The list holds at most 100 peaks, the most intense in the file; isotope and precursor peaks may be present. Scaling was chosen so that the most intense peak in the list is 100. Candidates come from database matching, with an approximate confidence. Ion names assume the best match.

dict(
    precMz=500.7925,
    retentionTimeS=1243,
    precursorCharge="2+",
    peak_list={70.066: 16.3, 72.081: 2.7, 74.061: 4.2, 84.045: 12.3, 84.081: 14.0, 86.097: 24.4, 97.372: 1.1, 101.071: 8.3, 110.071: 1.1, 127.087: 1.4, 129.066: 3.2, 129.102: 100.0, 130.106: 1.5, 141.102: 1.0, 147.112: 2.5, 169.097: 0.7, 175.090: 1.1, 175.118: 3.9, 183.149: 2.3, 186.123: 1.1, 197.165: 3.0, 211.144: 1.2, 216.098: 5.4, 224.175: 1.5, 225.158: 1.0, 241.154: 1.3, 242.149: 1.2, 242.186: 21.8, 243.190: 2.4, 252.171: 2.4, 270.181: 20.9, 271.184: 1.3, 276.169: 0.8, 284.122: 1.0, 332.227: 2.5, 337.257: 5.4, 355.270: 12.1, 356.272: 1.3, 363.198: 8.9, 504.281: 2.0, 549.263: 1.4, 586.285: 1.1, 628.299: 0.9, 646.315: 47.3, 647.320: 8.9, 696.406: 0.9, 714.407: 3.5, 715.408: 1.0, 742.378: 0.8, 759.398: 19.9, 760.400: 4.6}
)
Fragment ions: imm(P) at 70.07 | imm(T) at 74.06 | imm(K-NH3) at 84.08 | imm(L/I) at 86.10 | int PA-CO at 141.10 | int PA at 169.10 | y1+ at 175.12 | int LP-CO at 183.15 | int LP at 211.14 | b2-H2O+ at 224.18 | b2-NH3+ at 225.16 | b2+ at 242.19 | b2+ iso1 at 243.19 | y2+ at 276.17 | int PAD at 284.12 | b3-H2O+ at 337.26 | b3+ at 355.27 | b3+ iso1 at 356.27 | y3+ at 363.20 | y5+ at 549.26 | y6-H2O+ at 628.30 | y6+ at 646.32 | y6+ iso1 at 647.32 | y7-NH3+ at 742.38 | y7+ at 759.40 | y7+ iso1 at 760.40
Matches:
  IKLPADSTR 99%
Modifications: none
Formula: C43H77N13O14
Theoretical neutral mass: 999.5713 Da
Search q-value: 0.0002
From protein: Lipoyl synthase (lipA, P60718)
Organism: Escherichia coli
Order not shown by the fragments: I1-K2, A5-D6

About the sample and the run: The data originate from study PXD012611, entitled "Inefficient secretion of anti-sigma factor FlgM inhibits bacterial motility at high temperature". The sample was obtained from Escherichia coli. Recorded for this sample: run type: fraction series; material: cells; pool: peptides of all growth temperatures (37°C and 42°C); extract: high pH reversed-phase peptide fraction. Protease: trypsin. Instrument: Q Exactive.